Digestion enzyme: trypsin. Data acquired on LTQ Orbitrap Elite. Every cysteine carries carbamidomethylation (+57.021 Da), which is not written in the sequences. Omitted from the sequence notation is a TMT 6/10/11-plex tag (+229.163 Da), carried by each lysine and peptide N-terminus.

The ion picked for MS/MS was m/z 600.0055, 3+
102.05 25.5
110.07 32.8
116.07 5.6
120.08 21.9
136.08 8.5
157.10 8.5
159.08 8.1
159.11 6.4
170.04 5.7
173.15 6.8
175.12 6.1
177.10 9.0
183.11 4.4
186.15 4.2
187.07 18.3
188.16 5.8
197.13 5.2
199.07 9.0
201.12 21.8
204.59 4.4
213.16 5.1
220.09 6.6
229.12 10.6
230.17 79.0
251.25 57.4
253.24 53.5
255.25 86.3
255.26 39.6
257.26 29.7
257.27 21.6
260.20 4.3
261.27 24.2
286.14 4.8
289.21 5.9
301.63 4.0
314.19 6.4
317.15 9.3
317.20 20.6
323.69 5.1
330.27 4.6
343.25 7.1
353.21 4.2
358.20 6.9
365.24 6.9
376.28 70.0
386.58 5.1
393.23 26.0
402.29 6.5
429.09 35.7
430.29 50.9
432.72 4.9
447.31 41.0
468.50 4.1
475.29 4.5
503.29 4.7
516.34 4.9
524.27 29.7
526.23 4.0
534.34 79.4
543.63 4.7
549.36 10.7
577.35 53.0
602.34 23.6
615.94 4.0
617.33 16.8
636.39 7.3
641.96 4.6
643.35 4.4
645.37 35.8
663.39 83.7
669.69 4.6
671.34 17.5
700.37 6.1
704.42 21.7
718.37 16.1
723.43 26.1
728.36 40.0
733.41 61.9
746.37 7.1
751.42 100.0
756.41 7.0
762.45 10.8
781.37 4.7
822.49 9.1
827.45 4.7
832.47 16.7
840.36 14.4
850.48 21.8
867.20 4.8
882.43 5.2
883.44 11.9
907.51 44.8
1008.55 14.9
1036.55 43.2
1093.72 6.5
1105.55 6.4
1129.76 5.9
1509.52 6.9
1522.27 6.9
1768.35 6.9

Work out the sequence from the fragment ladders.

The neutral mass of the precursor (m/z 600.0055, 3+) is 1796.995 Da.

y series, C-terminal residue first, counted from water plus a proton (19.018):
y1 376.28: +357.26 = K(+229.16)
y2 447.31: +71.03 = A
y3 534.34: +87.03 = S
y4 663.39: +129.05 = E
y5 762.45: +99.06 = V
What remains between the final y ion and the whole peptide (MH+)? 1035.55 = a gap of unknown composition

b-ion series, N-terminus onward, starting at 1.007 (a proton):
b1 317.20: +316.19 = S with the terminal +229.16
b2 430.29: +113.09 = L/I
b3 577.35: +147.06 = F
b5 751.42: +174.07 = maybe S + S
b6 850.48: +99.06 = V
b7 907.51: +57.03 = G
b8 1036.55: +129.04 = E

From these steps alone: SLF{174.07}VGEVESAK. I and L are not distinguished.

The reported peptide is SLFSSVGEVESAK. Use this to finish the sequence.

- SS: calculated 174.064, observed 174.07
Its calculated mass is 1796.993 Da, and the precursor gives 1796.995.

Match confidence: confident, 99%
Marked peaks: 102.05: imm(E), 120.08: imm(F), 157.10: int(VG), 159.08: int(SA), 187.07: int(GE), 201.12: int(EV-CO), 229.12: int(EV), 230.17: tag ion, 286.14: int(VGE), 289.21: a1, 317.20: b1, 376.28: y1, 402.29: a2, 430.29: b2, 447.31: y2, 516.34: y3-H2O, 534.34: y3, 549.36: a3, 577.35: b3, 645.37: y4-H2O, 663.39: y4, 723.43: a5, 733.41: b5-H2O, 751.42: b5, 762.45: y5, 822.49: a6, 832.47: b6-H2O, 850.48: b6, 907.51: b7, 1008.55: a8, 1036.55: b8